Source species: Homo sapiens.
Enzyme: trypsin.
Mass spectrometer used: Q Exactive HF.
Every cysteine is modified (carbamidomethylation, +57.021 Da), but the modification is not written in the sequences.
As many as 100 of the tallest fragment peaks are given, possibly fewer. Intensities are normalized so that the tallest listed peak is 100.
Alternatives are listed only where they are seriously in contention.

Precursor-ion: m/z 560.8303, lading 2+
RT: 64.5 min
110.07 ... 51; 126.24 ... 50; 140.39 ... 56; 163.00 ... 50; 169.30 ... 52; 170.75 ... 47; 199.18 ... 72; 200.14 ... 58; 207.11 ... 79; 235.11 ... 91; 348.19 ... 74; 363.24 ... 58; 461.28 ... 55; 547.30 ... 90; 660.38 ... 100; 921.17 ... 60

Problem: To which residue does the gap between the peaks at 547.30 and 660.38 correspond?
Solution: Here the gap is 113.08, a match for leucine or isoleucine (L/I) with its residue mass of 113.08.

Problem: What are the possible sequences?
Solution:
- SFLILPFQR, 0.85
- SFLLLPFQR, 0.10
The sequence fits with Ile and with Leu.

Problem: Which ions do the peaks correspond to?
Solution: 547.30 (y4); 660.38 (y5); 235.11 (b2); 348.19 (b3); 461.28 (b4); 207.11 (a2)

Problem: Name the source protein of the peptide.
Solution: Rho guanine nucleotide exchange factor 19 (ARHGEF19, Q8IW93), residues 510 to 518 (other genes whose proteins hold it: 3).

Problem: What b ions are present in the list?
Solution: b2, b3 and b4.

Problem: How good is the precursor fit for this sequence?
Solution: With a calculated m/z of 560.8293, the error comes to +1.8 ppm.